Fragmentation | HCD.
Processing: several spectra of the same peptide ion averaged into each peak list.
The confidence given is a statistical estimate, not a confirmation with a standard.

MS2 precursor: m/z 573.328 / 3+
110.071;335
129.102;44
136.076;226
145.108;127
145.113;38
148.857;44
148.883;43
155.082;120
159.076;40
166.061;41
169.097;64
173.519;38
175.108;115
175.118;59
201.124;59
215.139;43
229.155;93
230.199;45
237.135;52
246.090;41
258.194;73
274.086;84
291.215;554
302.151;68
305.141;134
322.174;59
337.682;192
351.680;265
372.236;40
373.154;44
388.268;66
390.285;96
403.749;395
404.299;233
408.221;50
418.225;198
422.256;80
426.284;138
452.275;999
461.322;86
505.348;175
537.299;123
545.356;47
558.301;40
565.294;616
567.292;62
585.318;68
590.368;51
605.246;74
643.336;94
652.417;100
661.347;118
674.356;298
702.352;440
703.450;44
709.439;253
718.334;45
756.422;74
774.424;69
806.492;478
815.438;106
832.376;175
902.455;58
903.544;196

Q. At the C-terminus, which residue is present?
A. K, lysine.

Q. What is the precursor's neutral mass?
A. 1716.962 Da, where the mass equals 3 times (m/z − 1.00728).

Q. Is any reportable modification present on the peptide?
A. Yes, it carries an iTRAQ 4-plex tag on the N-terminus, carbamidomethylation on C1 and an iTRAQ 4-plex tag on K12.

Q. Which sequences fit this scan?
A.
* (itraq4)-C(cam)IFHLPPGFTLK(itraq4) - high, 99%

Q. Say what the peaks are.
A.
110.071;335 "Imm-H"
129.102;44 "n/a"
136.076;226 "n/a"
145.108;127 "cleaved tag"
145.113;38 "n/a"
148.857;44 "n/a"
148.883;43 "n/a"
155.082;120 "int(PG)"
159.076;40 "n/a"
166.061;41 "n/a"
169.097;64 "n/a"
173.519;38 "n/a"
175.108;115 "n/a"
175.118;59 "n/a"
201.124;59 "n/a"
215.139;43 "int(TL)"
229.155;93 "n/a"
230.199;45 "n/a"
237.135;52 "n/a"
246.090;41 "n/a"
258.194;73 "n/a"
274.086;84 "n/a"
291.215;554 "y1+"
302.151;68 "int(PGF)"
305.141;134 "b1+"
322.174;59 "n/a"
337.682;192 "n/a"
351.680;265 "b4++"
372.236;40 "n/a"
373.154;44 "n/a"
388.268;66 "n/a"
390.285;96 "n/a"
403.749;395 "y6++"
404.299;233 "y2+"
408.221;50 "b5++"
418.225;198 "b2+"
422.256;80 "n/a"
426.284;138 "n/a"
452.275;999 "y7++"
461.322;86 "n/a"
505.348;175 "y3+"
537.299;123 "a3+"
545.356;47 "n/a"
558.301;40 "n/a"
565.294;616 "b3+"
567.292;62 "n/a"
585.318;68 "n/a"
590.368;51 "n/a"
605.246;74 "n/a"
643.336;94 "n/a"
652.417;100 "y4+"
661.347;118 "n/a"
674.356;298 "a4+"
702.352;440 "b4+"
703.450;44 "n/a"
709.439;253 "y5+"
718.334;45 "n/a"
756.422;74 "n/a"
774.424;69 "n/a"
806.492;478 "y6+"
815.438;106 "b5+"
832.376;175 "n/a"
902.455;58 "n/a"
903.544;196 "y7+"

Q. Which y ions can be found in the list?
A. y1, y2, y3, y4, y5, y6 and y7.

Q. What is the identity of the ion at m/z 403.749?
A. mz=403.749; ion=y6++; description=the last 6 residues (PGFTLK), charge 2+

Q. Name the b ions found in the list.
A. b1, b2, b3, b4 and b5.